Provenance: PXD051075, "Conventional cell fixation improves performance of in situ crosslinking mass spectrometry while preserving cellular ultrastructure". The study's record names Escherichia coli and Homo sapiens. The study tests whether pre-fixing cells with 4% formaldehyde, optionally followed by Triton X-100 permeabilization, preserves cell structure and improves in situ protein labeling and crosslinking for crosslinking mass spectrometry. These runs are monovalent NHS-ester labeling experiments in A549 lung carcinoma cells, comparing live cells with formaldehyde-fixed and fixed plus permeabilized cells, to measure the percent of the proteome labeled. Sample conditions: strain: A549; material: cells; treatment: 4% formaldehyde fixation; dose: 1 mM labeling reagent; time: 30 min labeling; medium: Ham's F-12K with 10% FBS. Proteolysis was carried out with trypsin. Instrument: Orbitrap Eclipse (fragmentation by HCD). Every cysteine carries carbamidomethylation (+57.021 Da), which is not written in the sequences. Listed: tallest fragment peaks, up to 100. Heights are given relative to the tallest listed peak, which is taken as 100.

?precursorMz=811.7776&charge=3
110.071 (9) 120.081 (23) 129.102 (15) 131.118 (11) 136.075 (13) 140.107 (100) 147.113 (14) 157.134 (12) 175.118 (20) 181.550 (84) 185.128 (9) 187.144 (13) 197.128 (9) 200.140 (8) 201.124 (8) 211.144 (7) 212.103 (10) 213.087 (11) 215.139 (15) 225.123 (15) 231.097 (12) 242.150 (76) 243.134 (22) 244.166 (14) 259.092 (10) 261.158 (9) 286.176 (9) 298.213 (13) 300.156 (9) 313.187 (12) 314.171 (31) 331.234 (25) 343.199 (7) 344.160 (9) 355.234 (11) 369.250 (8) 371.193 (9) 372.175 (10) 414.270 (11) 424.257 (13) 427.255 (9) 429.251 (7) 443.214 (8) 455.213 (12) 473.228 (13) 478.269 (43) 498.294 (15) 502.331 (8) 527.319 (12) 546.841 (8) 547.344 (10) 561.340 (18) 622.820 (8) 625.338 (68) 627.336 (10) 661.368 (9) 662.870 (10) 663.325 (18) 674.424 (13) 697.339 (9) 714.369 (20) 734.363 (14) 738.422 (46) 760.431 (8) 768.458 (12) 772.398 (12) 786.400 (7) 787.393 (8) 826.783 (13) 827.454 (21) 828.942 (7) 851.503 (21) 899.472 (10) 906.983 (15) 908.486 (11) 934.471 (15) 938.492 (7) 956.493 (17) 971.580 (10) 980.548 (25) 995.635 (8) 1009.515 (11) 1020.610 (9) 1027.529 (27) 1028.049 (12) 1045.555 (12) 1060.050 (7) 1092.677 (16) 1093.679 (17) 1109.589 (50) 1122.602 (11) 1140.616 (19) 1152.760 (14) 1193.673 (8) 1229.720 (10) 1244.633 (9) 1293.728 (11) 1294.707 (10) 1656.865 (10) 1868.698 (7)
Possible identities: {"LQLETEIEALK(+56.03)EELLFM(+15.99)K(+56.03)K": "probable"}
Modifications: propionylation on K11, oxidation on M17 and propionylation on K18; Elemental formula: C111H185N23O35S; Cleavages seen: 15 of 18; Protein match: Keratin, type I cytoskeletal 18 (KRT18, P05783); Location: 197-215; Measured neutral mass: 2432.311 Da; Residues whose order the peaks leave open: L1-Q2, E4-E6
Fragment assignments: y1 = 147.113; y2 = 331.234; y3 = 478.269; y4 = 625.338; y5 = 738.422; y6 = 851.503; y7 = 980.548; y8 = 1109.589; b2 = 242.150; b3 = 355.234; b6 = 714.369; b7 = 827.454; b8 = 956.493; b9 = 1027.529; b10 = 1140.616; b11^2 = 662.870; y1-H2O = 129.102; y3-CH4SO = 414.270; y4-CH4SO = 561.340; y5-CH4SO = 674.424; y9-CH4SO = 1229.720; b2-NH3 = 225.123; b6-NH3 = 697.339; b9-H2O = 1009.515; b10-H2O = 1122.602; IEA internal = 314.171; ALK(+56.03) internal = 369.250; QLE internal = 371.193; EIE internal = 372.175; LK(+56.03)E internal = 427.255; K(+56.03)EE internal = 443.214; LETE internal = 473.228; EALK(+56.03) internal = 498.294; imm. F = 120.081